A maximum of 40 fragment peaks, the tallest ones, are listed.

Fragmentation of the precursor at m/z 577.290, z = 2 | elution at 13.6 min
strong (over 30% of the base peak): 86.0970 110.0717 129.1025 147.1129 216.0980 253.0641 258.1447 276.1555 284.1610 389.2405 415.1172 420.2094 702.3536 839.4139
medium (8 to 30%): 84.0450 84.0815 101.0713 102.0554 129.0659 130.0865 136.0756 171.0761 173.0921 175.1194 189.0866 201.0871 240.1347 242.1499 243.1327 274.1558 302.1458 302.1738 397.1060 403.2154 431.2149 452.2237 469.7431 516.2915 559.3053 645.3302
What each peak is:
- 175.1194: y1 +R
- 516.2915: y5
- 645.3302: y6 +E
- 702.3536: y7 +G
- 839.4139: y8 +H
- 420.2094: y8++
- 469.7431: y9++ +V
- 216.0980: b2 +TN
- 452.2237: b4 +VH
- 84.0450: immonium E-H2O
- 86.0970: immonium L/I
- 102.0554: immonium E
- 110.0717: immonium H
Proposed sequence: TNVHGEGNGIR - firm
Modifications: none; Share of listed intensity explained: 39%; From protein: Protein phosphatase ppm-1.A (ppm-1.A, Q19775); Organism: Caenorhabditis elegans; Precursor neutral mass: 1152.565 Da; Order not fixed by the main ion series: T1-N2, G7-I10

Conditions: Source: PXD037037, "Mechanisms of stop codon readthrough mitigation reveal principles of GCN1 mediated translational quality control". The study's record names Caenorhabditis elegans and Homo sapiens. enzyme=trypsin. The fragmentation method was HCD, and the measurements were made on Q Exactive HF.